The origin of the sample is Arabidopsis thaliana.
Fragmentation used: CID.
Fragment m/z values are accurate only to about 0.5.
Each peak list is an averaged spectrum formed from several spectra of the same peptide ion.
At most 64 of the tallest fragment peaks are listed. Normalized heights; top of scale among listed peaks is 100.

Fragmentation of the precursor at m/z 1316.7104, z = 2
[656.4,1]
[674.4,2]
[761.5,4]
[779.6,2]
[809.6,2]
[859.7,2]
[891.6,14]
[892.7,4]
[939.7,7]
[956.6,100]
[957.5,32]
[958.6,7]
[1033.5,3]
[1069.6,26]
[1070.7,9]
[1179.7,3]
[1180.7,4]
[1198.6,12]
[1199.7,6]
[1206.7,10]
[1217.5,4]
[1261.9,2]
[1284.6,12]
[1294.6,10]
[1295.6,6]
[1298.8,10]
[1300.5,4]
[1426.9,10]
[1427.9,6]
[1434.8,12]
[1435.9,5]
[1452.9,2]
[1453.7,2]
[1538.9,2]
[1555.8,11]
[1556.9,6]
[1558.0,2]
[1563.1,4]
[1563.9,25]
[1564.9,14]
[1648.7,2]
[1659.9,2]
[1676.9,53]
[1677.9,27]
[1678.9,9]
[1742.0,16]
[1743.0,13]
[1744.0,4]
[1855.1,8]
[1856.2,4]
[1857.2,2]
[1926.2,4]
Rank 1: [iTRAQ8plex]-TSITALWEDIEIPANSIVEAR
Match confidence: 0.99
Monoisotopic mass: 2631.4063 Da | Backbone bonds with an ion: 9 of 20 | Species: Arabidopsis thaliana | Order taken from the database: T1-A5, D9-I10, A14-N15, S16-R21
Explained peaks:
mz,ion
674.4,y6
859.7,y8
956.6,y9
1069.6,y10
1198.6,y11
1426.9,y13
1555.8,y14
1742.0,y15
1855.1,y16
891.6,b6
1206.7,b8
1434.8,b10
1563.9,b11
1676.9,b12
656.4,y6-H2O
939.7,y9-NH3
1180.7,y11-H2O
1538.9,y14-NH3
761.5,b5-NH3
1659.9,b12-NH3
892.7,b6 13C
957.5,y9 13C
1199.7,y11 13C
1427.9,y13 13C
1435.9,b10 13C
1556.9,y14 13C
1564.9,b11 13C
1677.9,b12 13C
1743.0,y15 13C
1856.2,y16 13C